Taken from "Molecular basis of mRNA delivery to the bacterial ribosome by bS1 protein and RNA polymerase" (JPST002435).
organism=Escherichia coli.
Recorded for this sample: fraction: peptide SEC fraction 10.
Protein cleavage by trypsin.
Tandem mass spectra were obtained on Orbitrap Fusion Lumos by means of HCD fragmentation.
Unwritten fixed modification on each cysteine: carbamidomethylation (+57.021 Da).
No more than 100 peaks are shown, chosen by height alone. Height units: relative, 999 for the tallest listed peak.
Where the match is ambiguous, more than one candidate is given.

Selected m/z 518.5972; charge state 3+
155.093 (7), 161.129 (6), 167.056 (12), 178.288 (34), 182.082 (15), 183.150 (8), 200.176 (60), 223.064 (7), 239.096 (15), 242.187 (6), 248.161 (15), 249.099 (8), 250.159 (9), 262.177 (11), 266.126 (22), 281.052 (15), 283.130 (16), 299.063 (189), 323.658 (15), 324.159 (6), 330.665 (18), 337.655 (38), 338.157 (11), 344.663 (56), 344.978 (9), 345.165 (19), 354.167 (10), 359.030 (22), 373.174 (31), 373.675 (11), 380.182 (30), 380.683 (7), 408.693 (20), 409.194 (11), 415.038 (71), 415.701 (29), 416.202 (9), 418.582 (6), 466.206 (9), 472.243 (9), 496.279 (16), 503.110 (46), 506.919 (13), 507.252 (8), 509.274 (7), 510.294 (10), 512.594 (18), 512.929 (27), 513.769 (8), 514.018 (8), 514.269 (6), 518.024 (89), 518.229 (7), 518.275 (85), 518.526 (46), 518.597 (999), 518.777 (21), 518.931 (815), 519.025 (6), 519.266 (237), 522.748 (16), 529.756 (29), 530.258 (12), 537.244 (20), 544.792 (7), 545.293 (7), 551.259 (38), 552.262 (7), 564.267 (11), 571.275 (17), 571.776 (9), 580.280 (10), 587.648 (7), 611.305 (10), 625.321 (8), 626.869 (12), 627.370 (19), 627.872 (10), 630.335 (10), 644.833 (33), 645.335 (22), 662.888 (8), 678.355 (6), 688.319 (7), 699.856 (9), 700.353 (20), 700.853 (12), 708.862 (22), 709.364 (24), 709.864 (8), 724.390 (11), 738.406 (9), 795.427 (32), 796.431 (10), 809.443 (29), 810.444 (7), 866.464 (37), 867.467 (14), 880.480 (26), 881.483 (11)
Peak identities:
  248.161 y2 +TK
  496.279 y4 +TF
  611.305 y5 +D
  724.390 y6 +I
  795.427 y7 +A
  866.464 y8 +A
  644.833 y12^2
  708.862 y13^2 +Q
  266.126 b2 +HQ
  551.259 b5 +AE(me)A
  688.319 b6 +H
  344.663 b6^2
  380.182 b7^2 +A
  415.701 b8^2 +A
  472.243 b9^2 +I
  529.756 b10^2 +D
  580.280 b11^2 +T
  699.856 y13-H2O^2
  700.353 y13-NH3^2
  249.099 b2-NH3
  571.275 b11-H2O^2
  512.594 prec-H2O^3
  518.597 prec^3
  345.165 b6^2 isotope
  380.683 b7^2 isotope
  416.202 b8^2 isotope
  512.929 prec-H2O^3 isotope
  518.931 prec^3 isotope
  519.266 prec^3 2nd isotope
  530.258 b10^2 isotope
  552.262 b5 isotope
  571.776 b11-H2O^2 isotope
  645.335 y12^2 isotope
  700.853 y13-NH3^2 isotope
  709.364 y13^2 isotope
  709.864 y13^2 2nd isotope
  796.431 y7 isotope
  867.467 y8 isotope
Peptide: HQAE(me)AHAAIDTFTK, probability 0.65
Measured neutral mass: 1552.770 Da